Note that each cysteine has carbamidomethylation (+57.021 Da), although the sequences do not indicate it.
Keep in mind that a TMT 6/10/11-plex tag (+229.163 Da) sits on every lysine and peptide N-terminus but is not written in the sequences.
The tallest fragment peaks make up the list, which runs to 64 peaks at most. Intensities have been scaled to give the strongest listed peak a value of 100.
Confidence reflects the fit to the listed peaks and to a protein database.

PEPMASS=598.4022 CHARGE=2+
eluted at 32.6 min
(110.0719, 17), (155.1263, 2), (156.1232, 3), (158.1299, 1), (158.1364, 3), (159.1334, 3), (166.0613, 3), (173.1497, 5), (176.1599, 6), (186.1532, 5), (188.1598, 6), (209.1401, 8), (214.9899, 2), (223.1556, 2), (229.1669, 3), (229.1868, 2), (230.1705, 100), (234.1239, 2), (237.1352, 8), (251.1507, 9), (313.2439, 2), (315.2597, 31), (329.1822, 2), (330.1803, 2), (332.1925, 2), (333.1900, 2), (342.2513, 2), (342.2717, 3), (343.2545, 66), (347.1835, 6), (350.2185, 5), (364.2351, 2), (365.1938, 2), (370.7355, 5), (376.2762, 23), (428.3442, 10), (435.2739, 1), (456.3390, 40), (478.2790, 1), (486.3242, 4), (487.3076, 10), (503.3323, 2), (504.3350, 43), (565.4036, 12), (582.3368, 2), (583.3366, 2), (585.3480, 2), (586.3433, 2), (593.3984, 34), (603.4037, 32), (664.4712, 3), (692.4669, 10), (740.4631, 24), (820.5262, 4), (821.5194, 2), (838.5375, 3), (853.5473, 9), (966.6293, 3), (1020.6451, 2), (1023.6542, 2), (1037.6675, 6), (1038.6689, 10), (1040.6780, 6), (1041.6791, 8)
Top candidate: IIHAGVK
P(correct): 0.55
Lower-ranked matches: something else, probability 0.45
Observed mass: 1194.790 Da
Peak annotations:
(110.0719, 17) "immonium H", (155.1263, 2) "unknown", (156.1232, 3) "unknown", (158.1299, 1) "unknown", (158.1364, 3) "unknown", (159.1334, 3) "unknown", (166.0613, 3) "unknown", (173.1497, 5) "unknown", (176.1599, 6) "unknown", (186.1532, 5) "unknown", (188.1598, 6) "unknown", (209.1401, 8) "unknown", (214.9899, 2) "unknown", (223.1556, 2) "internal-IH-CO", (229.1669, 3) "unknown", (229.1868, 2) "unknown", (230.1705, 100) "intact tag", (234.1239, 2) "unknown", (237.1352, 8) "unknown", (251.1507, 9) "internal-IH", (313.2439, 2) "unknown", (315.2597, 31) "a1", (329.1822, 2) "unknown", (330.1803, 2) "unknown", (332.1925, 2) "unknown", (333.1900, 2) "unknown", (342.2513, 2) "unknown", (342.2717, 3) "unknown", (343.2545, 66) "b1", (347.1835, 6) "unknown", (350.2185, 5) "unknown", (364.2351, 2) "unknown", (365.1938, 2) "internal-HAGV", (370.7355, 5) "y5++", (376.2762, 23) "y1", (428.3442, 10) "a2", (435.2739, 1) "unknown", (456.3390, 40) "b2", (478.2790, 1) "unknown", (486.3242, 4) "unknown", (487.3076, 10) "unknown", (503.3323, 2) "unknown", (504.3350, 43) "unknown", (565.4036, 12) "a3", (582.3368, 2) "unknown", (583.3366, 2) "unknown", (585.3480, 2) "unknown", (586.3433, 2) "unknown", (593.3984, 34) "b3", (603.4037, 32) "y4", (664.4712, 3) "unknown", (692.4669, 10) "unknown", (740.4631, 24) "y5", (820.5262, 4) "b6", (821.5194, 2) "unknown", (838.5375, 3) "unknown", (853.5473, 9) "y6", (966.6293, 3) "unknown", (1020.6451, 2) "unknown", (1023.6542, 2) "unknown", (1037.6675, 6) "unknown", (1038.6689, 10) "unknown", (1040.6780, 6) "unknown", (1041.6791, 8) "unknown"

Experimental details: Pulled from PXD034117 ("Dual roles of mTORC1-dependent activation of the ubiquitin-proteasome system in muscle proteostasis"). Derived from Mus musculus. Sample details: material: skeletal muscle. Protease: trypsin. What were the spectra measured on? Q Exactive HF.